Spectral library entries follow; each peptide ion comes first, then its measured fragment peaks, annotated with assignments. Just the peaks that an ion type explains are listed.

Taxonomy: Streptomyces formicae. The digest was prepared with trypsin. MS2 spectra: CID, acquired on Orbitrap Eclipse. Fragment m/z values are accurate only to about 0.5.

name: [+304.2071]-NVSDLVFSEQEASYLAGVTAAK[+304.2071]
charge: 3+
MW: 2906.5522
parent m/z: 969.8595
#M/Z  RelativeIntensity  Annotation
451.37  240  y1
522.38  546  y2
523.39  76  y2 isotope
593.42  223  y3
694.43  425  y4
695.44  85  y4 isotope
793.51  54  y5
807.37  86  y13++
812.32  58  b12++
846.94  123  b13-H2O++
850.56  264  y6
851.42  76  y6 isotope
855.86  62  b13++
921.54  96  y7
928.42  191  b14-H2O++
932.57  189  b6
937.80  60  b14++
993.95  261  b15++
1029.47  368  b16++
1058.00  298  b17++
1079.56  131  b7
1080.55  64  b7 isotope
1107.51  820  b18++
1149.07  140  b19-H2O++
1158.57  252  b19++
1184.60  1000  b20-H2O++
1193.59  54  b20++
1229.11  333  b21++
1295.62  67  b9
1623.86  74  b12
Certainty: 0.99

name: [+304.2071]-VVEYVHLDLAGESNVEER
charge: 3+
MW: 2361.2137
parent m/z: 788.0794
#M/Z  RelativeIntensity  Annotation
516.31  577  b6++
572.87  268  b7++
630.33  490  b8++
686.96  511  b9++
722.90  890  b10++
733.35  230  y6
735.30  267  y13++
751.36  257  b11++
795.49  186  b4
815.90  208  b12++
894.56  485  b5
895.48  236  b5 isotope
919.44  1000  y8
920.43  401  y8 isotope
990.44  322  y9
991.44  210  y9 isotope
1103.50  300  y10
1104.51  235  y10 isotope
1218.59  364  y11
1219.59  346  y11 isotope
1331.69  155  y12
Certainty: 0.99